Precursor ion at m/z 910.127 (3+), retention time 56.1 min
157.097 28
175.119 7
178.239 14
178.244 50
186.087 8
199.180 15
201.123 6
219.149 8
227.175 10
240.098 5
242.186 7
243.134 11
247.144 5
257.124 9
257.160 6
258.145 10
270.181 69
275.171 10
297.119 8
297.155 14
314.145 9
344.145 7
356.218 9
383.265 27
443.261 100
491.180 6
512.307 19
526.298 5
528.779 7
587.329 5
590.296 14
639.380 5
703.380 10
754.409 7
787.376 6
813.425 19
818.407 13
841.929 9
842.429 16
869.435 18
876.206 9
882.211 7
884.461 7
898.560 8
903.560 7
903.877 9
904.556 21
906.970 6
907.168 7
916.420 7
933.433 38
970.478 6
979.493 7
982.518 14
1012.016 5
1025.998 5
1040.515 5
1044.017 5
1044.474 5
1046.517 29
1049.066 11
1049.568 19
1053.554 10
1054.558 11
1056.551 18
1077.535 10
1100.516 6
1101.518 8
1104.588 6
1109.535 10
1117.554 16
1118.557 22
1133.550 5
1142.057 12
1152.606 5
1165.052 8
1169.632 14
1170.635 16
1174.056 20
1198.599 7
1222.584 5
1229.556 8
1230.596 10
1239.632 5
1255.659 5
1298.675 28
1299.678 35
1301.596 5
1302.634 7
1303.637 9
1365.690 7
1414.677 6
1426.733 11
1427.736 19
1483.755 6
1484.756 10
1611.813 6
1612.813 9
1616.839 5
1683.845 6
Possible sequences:
* (carb)-LLIEMEQRLEQGQAIDDLM(ox)PAQK [85%]
Explained intensity: 66% | Neutral mass: 2727.359 Da | Residues whose order the peaks leave open: M5-R8, P20-A21, Q22-K23
Ions assigned: b1 at 157.10; internal QG at 186.09; internal LI-CO at 199.18; internal LI at 227.18; a2 at 242.19; internal IE at 243.13; internal GQA at 257.12; y2-H2O at 257.16; y2-NH3 at 258.15; b2 at 270.18; y2 at 275.17; internal PAQ at 297.16; internal QGQ at 314.15; internal IDD at 344.15; internal LIE at 356.22; b3 at 383.27; y4 at 443.26; internal DDLM(ox) at 491.18; b4 at 512.31; y5-CH4SO at 526.30; b8(2+) at 528.78; y5 at 590.30; y6-CH4SO at 639.38; y6 at 703.38; y7-CH4SO at 754.41; y7 at 818.41; b14(2+) at 841.93; b14(2+) M+1 at 842.43; y8-CH4SO at 869.44; y8 at 933.43; y17-NH3(2+) at 970.48; y9-CH4SO at 982.52; y9 at 1046.52; y10-CH4SO at 1053.55; y10-CH4SO M+1 at 1054.56; b8 at 1056.55; y10 at 1117.55; y10 M+1 at 1118.56; b9-NH3 at 1152.61; y20-NH3(2+) at 1165.05; b9 at 1169.63; b9 M+1 at 1170.64; b10 at 1298.68; b10 M+1 at 1299.68; y12 at 1302.63; y12 M+1 at 1303.64; b11 at 1426.73; b11 M+1 at 1427.74; b12 at 1483.76; b12 M+1 at 1484.76; b13 at 1611.81; b13 M+1 at 1612.81

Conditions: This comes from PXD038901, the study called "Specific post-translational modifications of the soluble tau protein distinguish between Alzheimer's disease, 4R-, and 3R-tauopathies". This sample is of Homo sapiens origin. Sarkosyl fractionation of cortex; soluble tau immunoprecipitated (HJ8.7), insoluble pellet urea-solubilised; trypsin digestion; nanoLC C18, Orbitrap Fusion Lumos, DDA HCD for PTMs and SureQuant PRM with AQUA peptides for isoforms. Sample conditions: material: post mortem brain cortex. Proteolysis: trypsin. Instrument: Orbitrap Fusion Lumos; fragmentation: HCD.